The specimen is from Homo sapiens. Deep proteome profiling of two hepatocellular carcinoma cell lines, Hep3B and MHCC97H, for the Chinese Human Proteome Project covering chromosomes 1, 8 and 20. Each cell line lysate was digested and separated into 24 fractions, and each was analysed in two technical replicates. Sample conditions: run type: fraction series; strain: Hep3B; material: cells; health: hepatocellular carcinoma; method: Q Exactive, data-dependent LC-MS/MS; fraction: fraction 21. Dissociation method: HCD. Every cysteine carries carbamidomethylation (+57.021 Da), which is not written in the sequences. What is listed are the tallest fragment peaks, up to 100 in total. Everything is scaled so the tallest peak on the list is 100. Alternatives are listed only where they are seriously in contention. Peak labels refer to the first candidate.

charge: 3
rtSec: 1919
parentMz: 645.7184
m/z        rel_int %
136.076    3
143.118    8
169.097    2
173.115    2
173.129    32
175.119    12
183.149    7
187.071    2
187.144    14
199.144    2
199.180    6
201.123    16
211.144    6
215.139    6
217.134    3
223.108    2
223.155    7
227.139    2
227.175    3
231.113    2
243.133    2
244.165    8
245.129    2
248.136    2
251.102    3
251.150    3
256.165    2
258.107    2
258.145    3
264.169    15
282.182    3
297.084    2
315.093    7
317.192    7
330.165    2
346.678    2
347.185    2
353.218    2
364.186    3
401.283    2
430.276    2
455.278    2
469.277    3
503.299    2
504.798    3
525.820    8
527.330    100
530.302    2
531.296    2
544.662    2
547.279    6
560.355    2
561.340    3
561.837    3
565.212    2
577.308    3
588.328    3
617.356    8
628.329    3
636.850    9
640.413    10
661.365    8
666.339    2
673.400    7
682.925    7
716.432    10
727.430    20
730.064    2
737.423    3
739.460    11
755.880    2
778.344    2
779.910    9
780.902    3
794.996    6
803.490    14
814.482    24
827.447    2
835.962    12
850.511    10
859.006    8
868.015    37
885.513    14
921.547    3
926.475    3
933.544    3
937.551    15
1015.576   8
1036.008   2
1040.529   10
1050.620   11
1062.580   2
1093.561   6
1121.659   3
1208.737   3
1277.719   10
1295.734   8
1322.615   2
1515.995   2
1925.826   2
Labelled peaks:
y1: 175.119
y3: 317.192
y4: 430.276
y5: 527.330
y5++: 264.169
y6: 640.413
y8: 814.482
y9: 885.513
y12: 1208.737
y13++: 682.925
y14++: 739.460
y15++: 803.490
y16++: 868.015
b2: 201.123
b3: 330.165
b8: 937.551
b8++: 469.277
b9: 1050.620
b9++: 525.820
b10: 1121.659
b10++: 561.340
b12: 1295.734
y16-H2O++: 859.006
b12-H2O: 1277.719
a2: 173.129
int PL-CO: 183.149
int LL-CO: 199.180
int PL: 211.144
int LE-CO: 215.139
int LL: 227.175
int LE: 243.133
int LAA: 256.165
int EQ: 258.107
int PLA: 282.182
int PLAA: 353.218
b10++ isotope: 561.837
Candidate peptides:
* SLEQLRPLLASSLPLAAR (99%)
Modifications: none
Calculated monoisotopic mass: 1934.1313 Da
Share of listed intensity explained: 60%
Taxon: Homo sapiens
Precursor neutral mass: 1934.133 Da
Order not fixed by the main ion series: S1-L2, P7-L8